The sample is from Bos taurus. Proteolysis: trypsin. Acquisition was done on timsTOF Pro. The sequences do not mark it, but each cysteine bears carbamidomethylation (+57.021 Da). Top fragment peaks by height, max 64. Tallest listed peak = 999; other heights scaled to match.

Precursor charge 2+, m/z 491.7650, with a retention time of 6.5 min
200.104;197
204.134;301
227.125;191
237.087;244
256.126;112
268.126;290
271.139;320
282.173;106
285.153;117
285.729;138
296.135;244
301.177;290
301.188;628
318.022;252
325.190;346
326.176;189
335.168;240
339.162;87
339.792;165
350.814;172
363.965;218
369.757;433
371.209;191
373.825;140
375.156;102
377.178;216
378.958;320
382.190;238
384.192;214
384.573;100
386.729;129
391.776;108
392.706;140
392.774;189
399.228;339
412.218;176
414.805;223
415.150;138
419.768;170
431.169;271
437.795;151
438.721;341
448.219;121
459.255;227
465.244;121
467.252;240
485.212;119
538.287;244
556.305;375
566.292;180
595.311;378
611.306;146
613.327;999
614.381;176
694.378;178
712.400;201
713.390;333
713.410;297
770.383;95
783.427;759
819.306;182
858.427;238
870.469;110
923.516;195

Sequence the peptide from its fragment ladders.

A neutral mass of 981.515 Da follows from the precursor at m/z 491.7650 with charge 2+.

y-ion ladder, read starting at the C-terminus, from H2O plus a proton (19.018):
y2 204.134: +185.116 = tentatively G + K, order unknown
y3 301.188: +97.054 = P
y5 459.255: +158.067 = tentatively A + S, or G + T, order unknown
y6 556.305: +97.050 = P
y7 613.327: +57.022 = G
y8 712.400: +99.073 = V
y9 783.427: +71.027 = A
What remains between the final y ion and the whole peptide (MH+)? 199.10 = tentatively A + Q, order unknown

We read the b series from the N-terminus, starting from a proton (1.007):
b2 200.104: +199.097 = tentatively A + Q, order unknown
b3 271.139: +71.035 = A
b ion 595.311: +324.172 = an unassigned stretch

Across the two ladders, b 595.311 to the complement of y 459.255: 71.04 = A
Across the two ladders, b 595.311 to the complement of y 301.188: 87.03 = S

What the steps support is <gap 199.097>AVGPASP<gap 185.116>; they leave the rest open.

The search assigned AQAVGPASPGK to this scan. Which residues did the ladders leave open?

199.097 = AQ (calculated 199.096)
185.116 = GK (calculated 185.116)
Whole peptide: calculated 981.524 Da, measured 981.515.

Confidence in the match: high, 99%
Peak assignments:
m/z 204.13: y2
m/z 301.19: y3
m/z 459.26: y5
m/z 556.31: y6
m/z 613.33: y7
m/z 712.40: y8
m/z 783.43: y9
m/z 200.10: b2
m/z 271.14: b3
m/z 595.31: b7
m/z 694.38: y8-H2O
m/z 256.13: internal PAS